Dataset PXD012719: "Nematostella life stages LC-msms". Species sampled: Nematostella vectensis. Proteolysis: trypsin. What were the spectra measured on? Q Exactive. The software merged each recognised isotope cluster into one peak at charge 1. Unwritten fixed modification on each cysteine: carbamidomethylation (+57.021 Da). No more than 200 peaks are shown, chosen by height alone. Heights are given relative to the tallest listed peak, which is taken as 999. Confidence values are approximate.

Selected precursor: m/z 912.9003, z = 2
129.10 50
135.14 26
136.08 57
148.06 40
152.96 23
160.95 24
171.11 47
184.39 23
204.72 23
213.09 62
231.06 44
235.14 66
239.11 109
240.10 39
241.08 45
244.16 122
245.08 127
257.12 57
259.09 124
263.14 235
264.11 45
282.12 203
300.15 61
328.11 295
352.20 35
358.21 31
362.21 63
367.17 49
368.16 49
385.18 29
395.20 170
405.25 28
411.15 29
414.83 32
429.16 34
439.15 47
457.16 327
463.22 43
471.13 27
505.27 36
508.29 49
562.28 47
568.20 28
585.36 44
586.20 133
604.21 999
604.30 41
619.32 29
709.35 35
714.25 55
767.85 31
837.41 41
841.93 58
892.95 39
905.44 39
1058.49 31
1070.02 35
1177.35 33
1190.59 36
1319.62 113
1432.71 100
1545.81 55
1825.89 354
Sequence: VYVAEFQQQQPDDEE [firm, 99%]
PTMs: none
Theoretical neutral mass: 1823.7850 Da
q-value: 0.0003
From protein: RNA helicase (NEMVEDRAFT_v1g167719, A7S8H2)
Position in protein: 418-432
Protein's organism: Nematostella vectensis
What each peak is: 604.21 y(5), 457.16 int PDDE, 328.11 int PDD, 263.14 b(2), 586.20 y(5)-H2O, 259.09 y(2)-H2O, 235.14 a(2), 362.21 b(3), 300.15 int VAE, 136.08 Y immonium, 714.25 y(6)-H2O, 562.28 b(5), 463.22 int YVAE, 837.41 b(7), 148.06 y(1), 709.35 b(6), 385.18 int QQQ